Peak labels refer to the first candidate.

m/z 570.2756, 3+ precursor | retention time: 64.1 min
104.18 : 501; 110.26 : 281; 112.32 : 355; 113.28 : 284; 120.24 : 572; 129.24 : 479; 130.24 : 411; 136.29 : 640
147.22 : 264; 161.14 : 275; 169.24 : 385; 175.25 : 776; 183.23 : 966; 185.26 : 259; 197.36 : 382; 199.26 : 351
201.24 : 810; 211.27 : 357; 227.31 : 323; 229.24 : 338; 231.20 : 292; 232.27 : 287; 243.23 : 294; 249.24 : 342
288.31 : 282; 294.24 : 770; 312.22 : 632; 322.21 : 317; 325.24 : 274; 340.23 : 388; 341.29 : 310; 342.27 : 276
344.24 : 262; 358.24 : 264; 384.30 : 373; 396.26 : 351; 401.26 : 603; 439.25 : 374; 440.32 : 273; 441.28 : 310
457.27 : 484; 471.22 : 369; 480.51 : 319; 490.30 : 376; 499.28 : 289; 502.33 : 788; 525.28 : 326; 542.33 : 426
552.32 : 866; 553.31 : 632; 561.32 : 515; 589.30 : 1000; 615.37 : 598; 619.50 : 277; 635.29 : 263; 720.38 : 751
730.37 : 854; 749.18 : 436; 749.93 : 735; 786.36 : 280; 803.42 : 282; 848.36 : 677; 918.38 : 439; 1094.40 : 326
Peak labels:
y1 +R 175.25
y3 +PE 401.26
y4 +T 502.33
y5 +I 615.37
y6 +D 730.37
y8 +GM 918.38
b5 589.30
b6 +M 720.38
b7++ +A 396.26
b8 +G 848.36
b10 +MD 1094.40
b4 or b9++ 490.30
Imm-M 104.18
Imm-F 120.24
Call: RFDAVMAGMDITPER (99%)
Modifications: none; Formula: C72H117N21O23S2; Calculated monoisotopic mass: 1707.8073 Da; Precursor error: -1.3 ppm; Intensity explained: 30%; Backbone bonds with an ion: 9 of 14; Measured neutral mass: 1707.805 Da; Order not shown by the fragments: R1-V5, P13-E14

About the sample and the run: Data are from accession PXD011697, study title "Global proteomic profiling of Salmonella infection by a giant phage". The sample under study is from Salmonella phage SPN3US. The sample: material: cells; medium: M9CA medium with glucose. Protease: trypsin. What were the spectra measured on? Orbitrap Fusion Lumos. Low-resolution MS/MS; allow 0.5 m/z on fragment masses.